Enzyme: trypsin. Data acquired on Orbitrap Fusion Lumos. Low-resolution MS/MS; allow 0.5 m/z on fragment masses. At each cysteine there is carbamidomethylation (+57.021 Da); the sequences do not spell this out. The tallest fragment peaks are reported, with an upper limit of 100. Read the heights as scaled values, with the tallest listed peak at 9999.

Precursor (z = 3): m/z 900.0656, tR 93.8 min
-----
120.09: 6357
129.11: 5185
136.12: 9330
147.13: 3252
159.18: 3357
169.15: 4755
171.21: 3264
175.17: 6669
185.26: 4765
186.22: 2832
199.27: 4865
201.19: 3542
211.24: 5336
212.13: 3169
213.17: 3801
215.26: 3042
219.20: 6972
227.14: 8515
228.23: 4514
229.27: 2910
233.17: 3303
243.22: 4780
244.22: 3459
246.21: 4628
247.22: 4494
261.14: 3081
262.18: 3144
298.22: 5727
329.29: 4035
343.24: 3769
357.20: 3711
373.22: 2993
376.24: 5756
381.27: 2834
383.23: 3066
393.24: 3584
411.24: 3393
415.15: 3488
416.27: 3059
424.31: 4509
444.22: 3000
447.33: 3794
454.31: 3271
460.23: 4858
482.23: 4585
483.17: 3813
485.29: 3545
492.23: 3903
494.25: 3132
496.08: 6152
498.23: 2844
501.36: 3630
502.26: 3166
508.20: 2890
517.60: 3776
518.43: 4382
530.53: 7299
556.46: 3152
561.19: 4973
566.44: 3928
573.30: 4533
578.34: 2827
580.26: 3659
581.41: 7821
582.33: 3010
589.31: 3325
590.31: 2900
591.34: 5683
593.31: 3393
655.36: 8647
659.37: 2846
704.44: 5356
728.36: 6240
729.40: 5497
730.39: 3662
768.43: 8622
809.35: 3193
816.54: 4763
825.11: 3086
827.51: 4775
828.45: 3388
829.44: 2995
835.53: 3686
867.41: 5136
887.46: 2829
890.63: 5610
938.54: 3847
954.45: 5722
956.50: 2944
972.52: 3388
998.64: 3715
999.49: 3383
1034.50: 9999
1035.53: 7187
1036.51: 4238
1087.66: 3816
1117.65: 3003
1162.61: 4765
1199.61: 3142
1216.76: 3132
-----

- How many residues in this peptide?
  Residue count: 23.

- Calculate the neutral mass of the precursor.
  The expression (m/z − 1.00728) × 3 evaluates to 2697.175 Da.

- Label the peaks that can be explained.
  136.12 (immonium Y), 655.36 (y5), 768.43 (y6), 219.20 (a2), 175.17 (y1), 120.09 (immonium F), 376.24 (b3), 954.45 (y8), 867.41 (y7), 246.21 (y2), 447.33 (b4), 393.24 (y3), 1117.65 (y9), 508.20 (y4), 659.37 (y11^2), 578.34 (b5)

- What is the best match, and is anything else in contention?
  FVEAMNDDFNTPEAYSVLFDM[Oxidation]AR
Reliability: almost certain, 99%
Lower-ranked matches: -

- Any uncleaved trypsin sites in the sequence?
  None.

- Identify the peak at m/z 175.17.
  The peak at m/z 175.17 is the ion y1, which here means the last residue (R), charge 1+.

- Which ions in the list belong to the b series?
  b3, b4 and b5.

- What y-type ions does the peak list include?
  y1, y2, y3, y4, y5, y6, y7, y8, y9 and y11.